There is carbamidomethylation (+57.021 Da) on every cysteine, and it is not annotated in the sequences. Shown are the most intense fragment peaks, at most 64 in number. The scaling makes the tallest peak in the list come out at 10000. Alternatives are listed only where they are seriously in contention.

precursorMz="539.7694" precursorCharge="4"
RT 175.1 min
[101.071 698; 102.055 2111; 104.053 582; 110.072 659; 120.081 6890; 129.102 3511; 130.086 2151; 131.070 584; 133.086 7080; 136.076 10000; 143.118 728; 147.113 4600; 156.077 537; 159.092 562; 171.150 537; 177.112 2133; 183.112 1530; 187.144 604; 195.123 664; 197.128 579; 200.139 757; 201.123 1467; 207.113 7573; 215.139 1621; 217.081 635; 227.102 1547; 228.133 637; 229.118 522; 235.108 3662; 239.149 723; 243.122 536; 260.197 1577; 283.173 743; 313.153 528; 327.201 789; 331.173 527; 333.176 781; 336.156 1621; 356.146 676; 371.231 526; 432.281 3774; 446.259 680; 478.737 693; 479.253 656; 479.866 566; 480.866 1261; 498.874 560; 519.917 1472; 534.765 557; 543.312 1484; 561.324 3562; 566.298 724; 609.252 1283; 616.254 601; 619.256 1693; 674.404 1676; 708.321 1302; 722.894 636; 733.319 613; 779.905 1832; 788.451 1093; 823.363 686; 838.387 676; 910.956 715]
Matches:
- AYTN(+0.98)FDAERDALNIETAIK, 98%
Modifications: deamidation on N4
Formula: C94H146N24O34
Precursor error: +2.4 ppm
Intensity explained: 60%
Observed mass: 2155.048 Da
Stretches of unproven order: A1-Y2, N4-F5, D6-L12, T16-A17
Annotation: {"136.076": "immonium Y", "207.113": "a(2)", "120.081": "immonium F", "147.113": "y(1)", "432.281": "y(4)", "235.108": "b(2)", "561.324": "y(5)", "129.102": "y(1)-H2O", "130.086": "y(1)-NH3", "102.055": "immonium E", "779.905": "y(14)²⁺", "619.256": "b(11)-H2O²⁺", "674.404": "y(6)", "336.156": "b(3)", "260.197": "y(2)", "543.312": "y(5)-H2O", "788.451": "y(7)", "200.139": "int. LN-CO", "910.956": "y(16)²⁺", "228.133": "int. LN", "217.081": "int. TN(+0.98)", "733.319": "b(13)-NH3²⁺"}

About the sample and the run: The material is from Homo sapiens. Conditions of this sample: material: colorectal tissue, microdissected cells (FFPE); clinical group: cancer. The proteins underwent trypsin digestion. MS2 fragmentation method: HCD.